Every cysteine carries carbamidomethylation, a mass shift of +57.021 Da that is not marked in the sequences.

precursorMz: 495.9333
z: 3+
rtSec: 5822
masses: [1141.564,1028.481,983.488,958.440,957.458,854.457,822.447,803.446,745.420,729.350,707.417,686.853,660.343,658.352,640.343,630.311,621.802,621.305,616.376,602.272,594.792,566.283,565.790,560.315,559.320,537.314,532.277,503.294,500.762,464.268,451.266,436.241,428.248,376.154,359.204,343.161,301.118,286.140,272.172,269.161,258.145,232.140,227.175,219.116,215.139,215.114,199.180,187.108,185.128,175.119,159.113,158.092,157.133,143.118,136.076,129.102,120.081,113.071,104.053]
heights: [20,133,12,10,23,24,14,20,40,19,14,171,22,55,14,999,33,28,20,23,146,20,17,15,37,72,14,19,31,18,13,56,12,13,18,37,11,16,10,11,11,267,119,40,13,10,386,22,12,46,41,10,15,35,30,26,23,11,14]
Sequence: IIAGMEGRPLTDGR (prob. 99%)
PTMs: none; Elemental formula: C62H108N20O20S; Calculated monoisotopic mass: 1484.7769 Da; Mass error: +0.8 ppm; Backbone bonds with an ion: 9 of 13; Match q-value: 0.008; Precursor neutral mass: 1484.778 Da; Order taken from the database: G7-R8, P9-D12
Labelled peaks: 175.119 [y1 +R] | 232.140 [y2 +G] | 658.352 [y6] | 436.241 [y8^2 +GR] | 500.762 [y9^2 +E] | 566.283 [y10^2 +M] | 594.792 [y11^2 +G] | 630.311 [y12^2 +A] | 686.853 [y13^2 +I] | 227.175 [b2 +II] | 158.092 [y1-NH3] | 215.114 [y2-NH3] | 640.343 [y6-H2O] | 983.488 [y9-NH3] | 621.305 [y12-H2O^2] | 621.802 [y12-NH3^2] | 199.180 [a2] | 157.133 [internal IA-CO] | 185.128 [internal IA] | 215.139 [internal LT] | 104.053 [immonium M]

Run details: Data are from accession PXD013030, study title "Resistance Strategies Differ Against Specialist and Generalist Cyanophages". Sample details: organism: Synechococcus; treatment: uninfected. Digestion: trypsin. Fragmentation was carried out by HCD, with Q Exactive as the instrument.